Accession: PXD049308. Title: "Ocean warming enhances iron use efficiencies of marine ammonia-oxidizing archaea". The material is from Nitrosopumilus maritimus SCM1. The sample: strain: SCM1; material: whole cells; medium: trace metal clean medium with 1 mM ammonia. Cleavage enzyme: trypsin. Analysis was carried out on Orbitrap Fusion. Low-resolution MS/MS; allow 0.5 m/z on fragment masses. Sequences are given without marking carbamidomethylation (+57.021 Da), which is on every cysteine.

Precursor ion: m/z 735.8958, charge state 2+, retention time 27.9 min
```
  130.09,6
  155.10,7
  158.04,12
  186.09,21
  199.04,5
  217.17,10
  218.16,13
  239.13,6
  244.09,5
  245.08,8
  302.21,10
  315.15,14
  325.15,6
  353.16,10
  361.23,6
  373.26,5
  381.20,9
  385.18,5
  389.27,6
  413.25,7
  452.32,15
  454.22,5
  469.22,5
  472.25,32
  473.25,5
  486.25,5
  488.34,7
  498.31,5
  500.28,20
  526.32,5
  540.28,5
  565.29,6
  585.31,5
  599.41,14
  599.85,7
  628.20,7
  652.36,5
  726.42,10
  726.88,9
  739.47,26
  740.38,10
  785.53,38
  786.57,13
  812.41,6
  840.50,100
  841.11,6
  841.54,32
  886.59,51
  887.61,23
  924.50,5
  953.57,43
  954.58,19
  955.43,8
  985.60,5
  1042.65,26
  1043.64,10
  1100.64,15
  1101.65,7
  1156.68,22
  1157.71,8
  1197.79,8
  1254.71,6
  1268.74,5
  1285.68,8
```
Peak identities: 373.26 [y3 +IIK], 488.34 [y4 +D], 785.53 [y7 +PSL], 886.59 [y8 +T], 985.60 [y9 +V], 1042.65 [y10 +G], 1156.68 [y11 +N], 1285.68 [y12 +E], 186.09 [b2 +NA], 315.15 [b3 +E], 486.25 [b5 +NG], 585.31 [b6 +V], 130.09 [y1-NH3], 1268.74 [y12-NH3], 469.22 [b5-NH3], 158.04 [a2], 726.88 [precursor-H2O++], 786.57 [y7 13C], 887.61 [y8 13C], 1043.64 [y10 13C], 1157.71 [y11 13C]
Candidates, best first:
1) NAENGVTPSLDIIK - very high
Mods: none
Calculated monoisotopic mass: 1469.7726 Da
Mass error: +3.0 ppm
Protein match: Aspartate/glutamate/uridylate kinase (Nmar_0193, A9A1W8)
Protein's organism: Nitrosopumilus maritimus
Measured neutral mass: 1469.777 Da
Residues whose order the peaks leave open: N1-A2, P8-L10, I12-K14